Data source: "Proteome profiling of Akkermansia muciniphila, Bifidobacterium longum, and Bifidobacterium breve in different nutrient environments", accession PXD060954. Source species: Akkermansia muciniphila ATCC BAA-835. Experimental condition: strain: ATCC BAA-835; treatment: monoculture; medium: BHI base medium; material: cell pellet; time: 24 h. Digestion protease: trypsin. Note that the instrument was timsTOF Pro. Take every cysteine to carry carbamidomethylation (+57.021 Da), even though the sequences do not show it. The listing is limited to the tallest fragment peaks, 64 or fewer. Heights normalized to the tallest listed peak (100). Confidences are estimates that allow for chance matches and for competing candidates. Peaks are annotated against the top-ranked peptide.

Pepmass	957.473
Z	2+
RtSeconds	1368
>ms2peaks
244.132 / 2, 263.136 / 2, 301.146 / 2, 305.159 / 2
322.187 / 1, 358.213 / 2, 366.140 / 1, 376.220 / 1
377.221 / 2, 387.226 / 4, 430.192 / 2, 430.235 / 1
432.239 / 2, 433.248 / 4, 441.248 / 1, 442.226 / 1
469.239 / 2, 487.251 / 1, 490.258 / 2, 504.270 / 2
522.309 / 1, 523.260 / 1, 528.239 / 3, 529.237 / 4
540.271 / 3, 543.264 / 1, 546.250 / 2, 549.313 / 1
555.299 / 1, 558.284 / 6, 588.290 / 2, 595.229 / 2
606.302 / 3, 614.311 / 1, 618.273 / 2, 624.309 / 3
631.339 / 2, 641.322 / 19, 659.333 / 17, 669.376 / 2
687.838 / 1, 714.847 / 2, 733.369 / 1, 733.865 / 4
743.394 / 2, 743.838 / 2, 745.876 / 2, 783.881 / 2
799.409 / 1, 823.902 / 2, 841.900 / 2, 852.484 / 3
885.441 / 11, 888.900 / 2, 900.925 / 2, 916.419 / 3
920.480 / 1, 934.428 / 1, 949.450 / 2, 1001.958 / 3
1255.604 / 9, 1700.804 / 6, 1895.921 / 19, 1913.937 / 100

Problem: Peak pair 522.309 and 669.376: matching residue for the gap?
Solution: The peaks are 147.067 apart, matching phenylalanine (F) with residue mass 147.068.

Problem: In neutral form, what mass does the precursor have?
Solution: The neutral mass is 1912.931 Da, from (m/z − 1.00728) × 2.

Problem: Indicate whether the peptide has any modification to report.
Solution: No reportable modification.

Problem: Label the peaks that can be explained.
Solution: y2 322.187, y4 522.309, y5 669.376, y7 885.441, y10 1255.604, y16(2+) 900.925, b5 487.251, b6 558.284, b7 659.333, b9 916.419, y2-17 305.159, y15-17(2+) 841.900, b5-18 469.239, b6-18 540.271, b7-18 641.322, a7 631.339, p 1913.937

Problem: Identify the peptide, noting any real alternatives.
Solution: ITGSQATPCISEFSLFR
ID confidence: secure, 99%
Close rivals: nothing close

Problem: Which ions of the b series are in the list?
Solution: b5, b6, b7 and b9.

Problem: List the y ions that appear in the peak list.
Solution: y2, y4, y5, y7, y10 and y16.